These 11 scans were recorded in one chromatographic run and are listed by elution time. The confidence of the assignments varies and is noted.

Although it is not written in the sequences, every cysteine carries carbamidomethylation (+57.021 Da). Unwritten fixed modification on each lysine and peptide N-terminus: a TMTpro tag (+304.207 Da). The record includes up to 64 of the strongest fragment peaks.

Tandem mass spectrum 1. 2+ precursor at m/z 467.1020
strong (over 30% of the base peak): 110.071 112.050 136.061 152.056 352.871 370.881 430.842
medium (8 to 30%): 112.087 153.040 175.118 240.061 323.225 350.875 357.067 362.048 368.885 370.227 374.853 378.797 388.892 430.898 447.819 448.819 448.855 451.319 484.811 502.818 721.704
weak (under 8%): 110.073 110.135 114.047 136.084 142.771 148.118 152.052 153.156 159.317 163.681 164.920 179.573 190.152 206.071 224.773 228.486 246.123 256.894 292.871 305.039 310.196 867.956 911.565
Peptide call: no confident match
Observed mass: 932.189 Da

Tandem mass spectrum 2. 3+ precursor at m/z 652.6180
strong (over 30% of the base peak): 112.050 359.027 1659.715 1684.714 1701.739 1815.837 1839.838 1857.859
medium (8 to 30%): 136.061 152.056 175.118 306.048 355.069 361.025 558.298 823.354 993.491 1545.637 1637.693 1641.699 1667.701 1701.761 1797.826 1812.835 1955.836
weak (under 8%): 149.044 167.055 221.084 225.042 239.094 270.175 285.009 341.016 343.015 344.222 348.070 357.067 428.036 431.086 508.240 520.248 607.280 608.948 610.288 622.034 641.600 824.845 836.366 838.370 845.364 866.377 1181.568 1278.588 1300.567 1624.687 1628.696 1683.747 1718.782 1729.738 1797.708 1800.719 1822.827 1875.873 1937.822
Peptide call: unassigned
Observed mass: 1954.832 Da

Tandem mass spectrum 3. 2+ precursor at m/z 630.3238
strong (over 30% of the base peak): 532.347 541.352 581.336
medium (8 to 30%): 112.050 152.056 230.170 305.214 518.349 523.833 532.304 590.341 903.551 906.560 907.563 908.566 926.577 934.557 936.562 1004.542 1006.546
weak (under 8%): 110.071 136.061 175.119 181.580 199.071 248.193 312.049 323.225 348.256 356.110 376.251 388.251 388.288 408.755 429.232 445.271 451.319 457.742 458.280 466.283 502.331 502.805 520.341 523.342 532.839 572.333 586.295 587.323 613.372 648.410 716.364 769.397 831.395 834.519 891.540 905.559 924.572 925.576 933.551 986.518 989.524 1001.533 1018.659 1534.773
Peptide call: no confident match
Observed mass: 1258.633 Da

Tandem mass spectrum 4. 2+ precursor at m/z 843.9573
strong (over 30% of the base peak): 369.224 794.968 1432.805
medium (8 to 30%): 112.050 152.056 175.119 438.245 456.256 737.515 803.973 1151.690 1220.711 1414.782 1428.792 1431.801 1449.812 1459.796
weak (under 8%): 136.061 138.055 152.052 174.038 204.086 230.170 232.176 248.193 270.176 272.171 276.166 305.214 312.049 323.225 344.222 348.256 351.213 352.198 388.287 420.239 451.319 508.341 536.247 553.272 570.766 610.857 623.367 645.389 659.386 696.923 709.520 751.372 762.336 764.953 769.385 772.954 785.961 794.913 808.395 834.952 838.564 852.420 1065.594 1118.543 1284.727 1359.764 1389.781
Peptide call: KTPTDS[Phospho]PPR
ID confidence: 99%
Also possible: none close
Calculated mass: 1685.8999 Da
Precursor mass error: +0.1 ppm
Bonds covered: 6 of 8
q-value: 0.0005
Observed mass: 1685.900 Da
Order not shown by the fragments: P3-D5
Annotation: y1+ = 175.12; y2+ = 272.17; y3+ = 369.22; b1+ = 737.52; b2+ = 838.56; b5+ = 1151.69; y3-H2O+ = 351.21; y3-NH3+ = 352.20; y4-H3PO4+ = 438.25; y5-H3PO4+ = 553.27; y7-H3PO4+ = 751.37; y8-H3PO4+ = 852.42; b6-H3PO4+ = 1220.71; b6-H3PO4++ = 610.86; b7-H3PO4++ = 659.39; a1+ = 709.52; parent-H3PO4++ = 794.97; parent-H2O++ = 834.95; intact tag = 305.21

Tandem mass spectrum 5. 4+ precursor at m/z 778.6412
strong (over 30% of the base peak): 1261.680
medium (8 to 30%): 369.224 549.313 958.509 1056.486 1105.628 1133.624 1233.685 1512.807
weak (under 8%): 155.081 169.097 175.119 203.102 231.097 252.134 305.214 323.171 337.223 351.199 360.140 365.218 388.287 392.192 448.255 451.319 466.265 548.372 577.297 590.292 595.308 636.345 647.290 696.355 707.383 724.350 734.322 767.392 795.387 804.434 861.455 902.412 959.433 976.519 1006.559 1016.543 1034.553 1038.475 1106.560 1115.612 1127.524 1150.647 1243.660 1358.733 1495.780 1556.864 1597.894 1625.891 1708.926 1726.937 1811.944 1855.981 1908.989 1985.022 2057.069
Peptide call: RTPSNSSVQPPGLTEEAPGPASPT[Phospho]PPR
ID confidence: 95%
Also possible: none close
Calculated mass: 3110.5358 Da
Precursor mass error: -0.0 ppm
Bonds covered: 16 of 26
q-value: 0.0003
Observed mass: 3110.536 Da
Order not shown by the fragments: R1-S7, P11-G12, P20-A21, P23-T24
Annotation: y1+ = 175.12; y3+ = 369.22; y5+ = 647.29; y6+ = 734.32; y8+ = 902.41; y9+ = 959.43; y10+ = 1056.49; y11+ = 1127.52; b7+ = 1034.55; b8+ = 1133.62; b9+ = 1261.68; b10+ = 1358.73; b12+ = 1512.81; b13+ = 1625.89; b14+ = 1726.94; b15+ = 1855.98; b16+ = 1985.02; y5-H3PO4+ = 549.31; y6-H3PO4+ = 636.35; y7-H3PO4+ = 707.38; y8-H3PO4+ = 804.43; y9-H3PO4+ = 861.46; y10-H3PO4+ = 958.51; y10-H2O+ = 1038.48; b4-NH3++ = 365.22; b7-H2O+ = 1016.54; b8-H2O+ = 1115.61; b9-H2O+ = 1243.66; b12-NH3+ = 1495.78; b14-H2O+ = 1708.93; a7+ = 1006.56; a8+ = 1105.63; a9+ = 1233.69; a13+ = 1597.89; int(PG) = 155.08; int(AP) = 169.10; int(TE-CO) = 203.10; int(TE) = 231.10; int(PPG) = 252.13; int(QPP) = 323.17; int(TEE) = 360.14; int(PPGLT) = 466.27; int(PPGLTE) = 595.31; intact tag = 305.21

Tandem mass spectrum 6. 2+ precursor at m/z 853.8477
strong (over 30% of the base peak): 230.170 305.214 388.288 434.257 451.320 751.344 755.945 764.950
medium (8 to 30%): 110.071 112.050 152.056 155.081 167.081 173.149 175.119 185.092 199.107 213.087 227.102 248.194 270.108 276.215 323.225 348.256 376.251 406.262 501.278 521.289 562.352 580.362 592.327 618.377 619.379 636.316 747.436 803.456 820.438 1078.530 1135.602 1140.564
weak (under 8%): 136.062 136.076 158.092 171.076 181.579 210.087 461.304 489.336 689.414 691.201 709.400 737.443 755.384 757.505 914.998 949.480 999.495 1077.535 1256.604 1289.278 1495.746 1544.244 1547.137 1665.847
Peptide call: no reliable match
Observed mass: 1705.681 Da

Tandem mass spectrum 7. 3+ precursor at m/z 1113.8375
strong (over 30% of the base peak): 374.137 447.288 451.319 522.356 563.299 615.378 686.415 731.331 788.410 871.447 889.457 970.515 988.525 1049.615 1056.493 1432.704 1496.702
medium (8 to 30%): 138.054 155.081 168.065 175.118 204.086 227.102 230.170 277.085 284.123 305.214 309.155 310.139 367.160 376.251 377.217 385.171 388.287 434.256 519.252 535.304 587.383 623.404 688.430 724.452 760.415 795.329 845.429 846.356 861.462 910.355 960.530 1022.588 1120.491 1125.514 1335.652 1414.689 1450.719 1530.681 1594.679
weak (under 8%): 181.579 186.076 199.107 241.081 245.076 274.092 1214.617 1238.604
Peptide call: EEPQTVPEM[Oxidation]PGETPPLS[Phospho]PIDM[Oxidation]ESQER
ID confidence: 90%
Also possible: none close
Calculated mass: 3338.4896 Da
Precursor mass error: +0.3 ppm
Bonds covered: 12 of 25
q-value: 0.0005
Observed mass: 3338.491 Da
Order not shown by the fragments: P3-Q4, P7-E8, M9-T13, P14-S17, P18-I19, M21-E22, S23-E25
Annotation: y1+ = 175.12; y4+ = 519.25; y6+ = 795.33; y7+ = 910.36; y9+ = 1120.49; y13+ = 1594.68; b1+ = 434.26; b2+ = 563.30; b4+ = 788.41; b5+ = 889.46; b6+ = 988.53; b8+ = 1214.62; y6-CH4SO+ = 731.33; y7-CH4SO+ = 846.36; y9-CH4SO+ = 1056.49; y13-H3PO4+ = 1496.70; y13-CH4SO+ = 1530.68; b5-H2O+ = 871.45; b6-H2O+ = 970.52; a2+ = 535.30; a4+ = 760.42; a5+ = 861.46; a6+ = 960.53; int(PGE) = 284.12; int(PEM[Oxidation]) = 374.14; int(PGET) = 385.17; intact tag = 305.21

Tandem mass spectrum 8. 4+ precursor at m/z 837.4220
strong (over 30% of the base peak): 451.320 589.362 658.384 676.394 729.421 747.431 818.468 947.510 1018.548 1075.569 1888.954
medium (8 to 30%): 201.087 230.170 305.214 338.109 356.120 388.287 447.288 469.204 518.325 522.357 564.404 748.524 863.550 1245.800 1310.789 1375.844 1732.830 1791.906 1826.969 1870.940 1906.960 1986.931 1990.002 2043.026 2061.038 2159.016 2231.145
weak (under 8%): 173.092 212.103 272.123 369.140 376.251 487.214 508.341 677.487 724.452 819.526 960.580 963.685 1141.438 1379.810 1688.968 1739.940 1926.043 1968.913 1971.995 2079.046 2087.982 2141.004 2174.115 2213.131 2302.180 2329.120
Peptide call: AAAASAAEAGIAT[Phospho]PGTEGERDSDDALLK
ID confidence: 35%
Also possible: AAAASAAEAGIATPGTEGERDS[Phospho]DDALLK [35%]; AAAASAAEAGIATPGT[Phospho]EGERDSDDALLK [30%]
Observed mass: 3345.659 Da
Annotation for the first candidate: y1+ = 451.32; y2+ = 564.40; y3+ = 677.49; y4+ = 748.52; y5+ = 863.55; y15+ = 1906.96; y16+ = 2087.98; y17+ = 2159.02; y19+ = 2329.12; b1+ = 376.25; b2+ = 447.29; b3+ = 518.33; b4+ = 589.36; b5+ = 676.39; b6+ = 747.43; b7+ = 818.47; b8+ = 947.51; b9+ = 1018.55; b10+ = 1075.57; y14-H2O+ = 1791.91; y15-H2O+ = 1888.95; y16-H3PO4+ = 1990.00; y17-H3PO4+ = 2061.04; y17-H2O+ = 2141.00; y18-H3PO4+ = 2174.12; y19-H3PO4+ = 2231.15; y20-H3PO4+ = 2302.18; b5-H2O+ = 658.38; b6-H2O+ = 729.42; int(AE-CO) = 173.09; int(AE) = 201.09; int(AAE) = 272.12; intact tag = 305.21

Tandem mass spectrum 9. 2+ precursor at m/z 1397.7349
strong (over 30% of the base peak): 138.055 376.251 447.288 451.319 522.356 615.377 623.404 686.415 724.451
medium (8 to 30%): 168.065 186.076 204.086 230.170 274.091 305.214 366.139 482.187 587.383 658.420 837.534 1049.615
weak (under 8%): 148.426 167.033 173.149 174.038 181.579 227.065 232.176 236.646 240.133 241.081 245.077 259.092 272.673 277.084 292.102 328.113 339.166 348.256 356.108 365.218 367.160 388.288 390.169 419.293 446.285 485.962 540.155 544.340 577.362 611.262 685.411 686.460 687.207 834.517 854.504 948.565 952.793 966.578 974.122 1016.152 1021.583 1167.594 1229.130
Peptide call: unassigned
Observed mass: 2793.455 Da

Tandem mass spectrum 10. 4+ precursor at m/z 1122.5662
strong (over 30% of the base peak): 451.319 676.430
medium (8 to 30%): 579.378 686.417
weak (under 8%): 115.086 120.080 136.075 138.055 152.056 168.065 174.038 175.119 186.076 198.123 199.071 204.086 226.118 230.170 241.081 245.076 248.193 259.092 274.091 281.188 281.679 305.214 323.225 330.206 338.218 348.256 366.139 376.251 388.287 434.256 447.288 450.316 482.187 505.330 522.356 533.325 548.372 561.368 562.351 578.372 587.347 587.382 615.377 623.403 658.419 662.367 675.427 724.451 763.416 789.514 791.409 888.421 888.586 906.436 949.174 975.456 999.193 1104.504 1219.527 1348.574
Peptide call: TVGIFWLNAS[Phospho]ETLVEINTEPAVEYTMTQM[Oxidation]GPAAAK
ID confidence: 15%
Also possible: TVGIFWLNASETLVEINTEPAVEY[Phospho]TM[Oxidation]TQMGPAAAK [10%]; TVGIFWLNASETLVEINTEPAVEYTM[Oxidation]T[Phospho]QMGPAAAK [10%]; TVGIFWLNAS[Phospho]ETLVEINTEPAVEYTM[Oxidation]TQMGPAAAK [5%]
Observed mass: 4486.236 Da
Annotation for the first candidate: y1+ = 451.32; y2+ = 522.36; b2+ = 505.33; b3+ = 562.35; imm(F) = 120.08; imm(Y) = 136.08; intact tag = 305.21

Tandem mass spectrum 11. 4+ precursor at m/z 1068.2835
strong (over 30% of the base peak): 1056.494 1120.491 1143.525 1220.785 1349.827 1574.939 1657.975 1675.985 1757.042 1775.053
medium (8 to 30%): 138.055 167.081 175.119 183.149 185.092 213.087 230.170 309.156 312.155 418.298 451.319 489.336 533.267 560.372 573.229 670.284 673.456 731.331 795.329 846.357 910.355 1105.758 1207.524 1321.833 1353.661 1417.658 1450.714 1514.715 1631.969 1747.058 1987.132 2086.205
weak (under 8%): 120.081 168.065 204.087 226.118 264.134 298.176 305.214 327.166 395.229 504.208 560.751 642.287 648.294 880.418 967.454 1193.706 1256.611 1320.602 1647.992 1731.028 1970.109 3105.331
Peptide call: LAALKDEPQTVPDVPSFGDS[Phospho]PPLSPIDM[Oxidation]DTQER
ID confidence: 80%
Also possible: LAALKDEPQTVPDVPS[Phospho]FGDSPPLSPIDM[Oxidation]DTQER [20%]
Observed mass: 4269.105 Da
Annotation for the first candidate: y1+ = 175.12; y4+ = 533.27; y5+ = 648.29; y6+ = 795.33; y7+ = 910.36; y9+ = 1120.49; y9++ = 560.75; y10+ = 1207.52; y11+ = 1320.60; y12+ = 1417.66; y13+ = 1514.72; b1+ = 418.30; b2+ = 489.34; b3+ = 560.37; b4+ = 673.46; b5+ = 1105.76; b6+ = 1220.79; b7+ = 1349.83; b9+ = 1574.94; b10+ = 1675.99; b11+ = 1775.05; b13+ = 1987.13; b14+ = 2086.21; y6-CH4SO+ = 731.33; y7-CH4SO+ = 846.36; y9-CH4SO+ = 1056.49; y10-CH4SO+ = 1143.53; y11-CH4SO+ = 1256.61; y12-CH4SO+ = 1353.66; y13-CH4SO+ = 1450.71; b10-H2O+ = 1657.98; b11-H2O+ = 1757.04; b13-NH3+ = 1970.11; a7+ = 1321.83; a10+ = 1647.99; a11+ = 1747.06; int(PS-H2O) = 167.08; int(PS) = 185.09; int(PD) = 213.09; int(PQ) = 226.12; int(TVP) = 298.18; int(PQT-H2O) = 309.16; int(VPD) = 312.16; int(PQT) = 327.17; int(PPLS) = 395.23; int(PSFGD) = 504.21; imm(F) = 120.08; intact tag = 305.21

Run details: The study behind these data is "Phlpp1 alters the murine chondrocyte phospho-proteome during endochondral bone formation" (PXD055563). Species: Mus musculus. Sample details: material: chondrocytes; extract: phosphopeptide enriched (Fe-NTA); fraction: 02. Peptides were produced with trypsin as the protease. Spectrometer: Orbitrap Fusion Lumos.